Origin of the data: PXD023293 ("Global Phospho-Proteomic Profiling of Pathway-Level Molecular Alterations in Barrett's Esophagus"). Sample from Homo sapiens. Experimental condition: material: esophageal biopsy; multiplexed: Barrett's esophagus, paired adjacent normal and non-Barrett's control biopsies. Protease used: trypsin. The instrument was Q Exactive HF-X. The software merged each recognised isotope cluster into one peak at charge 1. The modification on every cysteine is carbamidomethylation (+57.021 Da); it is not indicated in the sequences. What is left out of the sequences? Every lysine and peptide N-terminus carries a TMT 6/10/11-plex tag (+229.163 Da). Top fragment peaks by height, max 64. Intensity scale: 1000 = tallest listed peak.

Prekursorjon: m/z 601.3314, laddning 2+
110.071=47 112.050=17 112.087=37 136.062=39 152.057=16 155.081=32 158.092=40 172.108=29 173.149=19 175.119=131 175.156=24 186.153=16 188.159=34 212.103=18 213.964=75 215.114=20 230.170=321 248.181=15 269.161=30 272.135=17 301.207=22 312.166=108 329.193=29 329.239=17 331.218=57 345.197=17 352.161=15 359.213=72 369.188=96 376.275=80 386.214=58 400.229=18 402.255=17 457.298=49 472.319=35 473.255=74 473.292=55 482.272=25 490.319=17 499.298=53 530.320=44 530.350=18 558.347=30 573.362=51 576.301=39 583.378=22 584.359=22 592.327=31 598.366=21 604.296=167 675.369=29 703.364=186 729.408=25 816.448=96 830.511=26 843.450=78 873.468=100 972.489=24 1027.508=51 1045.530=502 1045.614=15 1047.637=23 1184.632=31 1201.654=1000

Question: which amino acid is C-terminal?
R, arginine.

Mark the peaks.
175.119 = y1 +R; 329.193 = y3 +PG; 386.214 = y4 +G; 499.298 = y5 +L; 598.366 = y6 +V; 729.408 = y7 +M; 843.450 = y8 +N; 359.213 = b1 +E; 473.255 = b2 +N; 604.296 = b3 +M; 703.364 = b4 +V; 816.448 = b5 +L; 873.468 = b6 +G; 158.092 = y1-NH3; 215.114 = y2-NH3; 312.166 = y3-NH3; 369.188 = y4-NH3; 482.272 = y5-NH3; 331.218 = a1; 576.301 = a3; 675.369 = a4; 592.327 = precursor-H2O++; 1201.654 = precursor; 212.103 = internal-GPG; 112.087 = imm R-NH3; 230.170 = whole tag

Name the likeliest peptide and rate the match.
1) ENMVLGPGR (99%)

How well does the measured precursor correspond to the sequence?
Referenced to the computed m/z of 601.3317, the error is -0.4 ppm.